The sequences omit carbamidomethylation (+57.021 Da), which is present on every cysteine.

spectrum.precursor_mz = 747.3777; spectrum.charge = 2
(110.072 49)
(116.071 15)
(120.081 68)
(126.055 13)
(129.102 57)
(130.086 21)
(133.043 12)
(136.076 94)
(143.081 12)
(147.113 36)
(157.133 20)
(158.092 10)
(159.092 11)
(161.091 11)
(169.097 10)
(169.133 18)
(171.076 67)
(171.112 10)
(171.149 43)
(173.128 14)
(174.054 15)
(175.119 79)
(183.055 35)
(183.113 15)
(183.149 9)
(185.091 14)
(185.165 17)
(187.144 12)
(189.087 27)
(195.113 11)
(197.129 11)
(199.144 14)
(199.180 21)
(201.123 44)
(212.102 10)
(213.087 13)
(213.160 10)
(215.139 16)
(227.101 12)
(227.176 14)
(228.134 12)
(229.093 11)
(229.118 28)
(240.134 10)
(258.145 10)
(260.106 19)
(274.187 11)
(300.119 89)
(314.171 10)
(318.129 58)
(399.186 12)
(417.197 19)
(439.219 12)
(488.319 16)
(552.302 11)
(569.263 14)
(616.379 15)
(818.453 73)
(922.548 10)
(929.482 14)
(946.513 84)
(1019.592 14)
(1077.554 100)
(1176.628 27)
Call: STEVMQAMQTLVR [99%]
Mods: none | Molecular formula: C61H108N18O21S2 | Calculated monoisotopic mass: 1492.7378 Da | Error: +2.0 ppm | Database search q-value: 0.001 | Protein: Charged multivesicular body protein 3 (Vps24, A0A1V0JHV4) | Residues: 107-119 | Measured neutral mass: 1492.741 Da
Annotation: y1 (175.12), y2 (274.19), y4 (488.32), y5 (616.38), y7 (818.45), y8 (946.51), y9 (1077.55), y10 (1176.63), b2 (189.09), b3 (318.13), b4 (417.20), y1-NH3 (158.09), y8-NH3 (929.48), b2-H2O (171.08), b3-H2O (300.12), b4-H2O (399.19), a2 (161.09), internal LV-CO (185.17), internal TL-CO (187.14), internal TL-H2O (197.13), internal EV-CO (201.12), internal LV (213.16), internal TL (215.14), internal EV (229.12), internal MQ (260.11)

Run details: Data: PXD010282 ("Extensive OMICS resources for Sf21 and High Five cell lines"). Organisms in this study: Spodoptera frugiperda and Trichoplusia ni. Recorded for this sample: strain: Sf21; material: cells; extract: tryptic peptides, high pH reversed-phase prefractionated; method: MaxQuant Andromeda peak list, HCD FTMS. The enzyme used for digestion was trypsin. Where isotope peaks gave a fragment's charge, it was converted to its singly charged m/z.